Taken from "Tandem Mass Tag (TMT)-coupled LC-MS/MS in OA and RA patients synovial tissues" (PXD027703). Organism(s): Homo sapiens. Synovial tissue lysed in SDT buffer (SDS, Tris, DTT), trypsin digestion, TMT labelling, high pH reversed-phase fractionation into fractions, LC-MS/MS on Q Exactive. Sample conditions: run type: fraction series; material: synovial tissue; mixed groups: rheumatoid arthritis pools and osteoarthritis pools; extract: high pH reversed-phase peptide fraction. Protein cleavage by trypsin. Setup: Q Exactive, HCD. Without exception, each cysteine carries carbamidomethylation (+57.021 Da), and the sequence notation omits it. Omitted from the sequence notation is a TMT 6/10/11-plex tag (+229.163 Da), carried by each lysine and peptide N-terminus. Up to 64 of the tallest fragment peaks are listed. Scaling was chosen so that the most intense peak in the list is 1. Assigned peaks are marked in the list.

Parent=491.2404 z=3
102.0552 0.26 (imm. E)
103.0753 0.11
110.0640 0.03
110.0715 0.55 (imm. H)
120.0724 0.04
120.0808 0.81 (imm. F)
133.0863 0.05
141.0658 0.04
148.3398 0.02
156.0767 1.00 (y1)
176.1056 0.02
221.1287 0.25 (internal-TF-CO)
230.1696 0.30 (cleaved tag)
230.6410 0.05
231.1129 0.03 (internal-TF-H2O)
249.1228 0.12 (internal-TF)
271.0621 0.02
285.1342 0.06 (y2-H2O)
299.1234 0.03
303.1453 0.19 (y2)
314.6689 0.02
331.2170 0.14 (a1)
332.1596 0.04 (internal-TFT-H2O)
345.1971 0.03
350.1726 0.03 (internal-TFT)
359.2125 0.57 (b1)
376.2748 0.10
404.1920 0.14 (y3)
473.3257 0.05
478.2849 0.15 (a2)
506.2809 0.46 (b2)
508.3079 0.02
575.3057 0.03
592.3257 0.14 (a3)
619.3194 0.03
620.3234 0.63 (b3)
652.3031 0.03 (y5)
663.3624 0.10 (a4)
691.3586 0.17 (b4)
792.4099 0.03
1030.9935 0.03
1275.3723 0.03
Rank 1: EFNAETFTFH [0.99]
Modified residues: only the fixed ones; Calculated mass: 1470.6982 Da; Precursor mass error: +0.8 ppm; Bonds covered: 8 of 9; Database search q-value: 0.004; Protein: Albumin (ALB, P02768); Protein positions: 525-534; Species: Homo sapiens; Observed mass: 1470.699 Da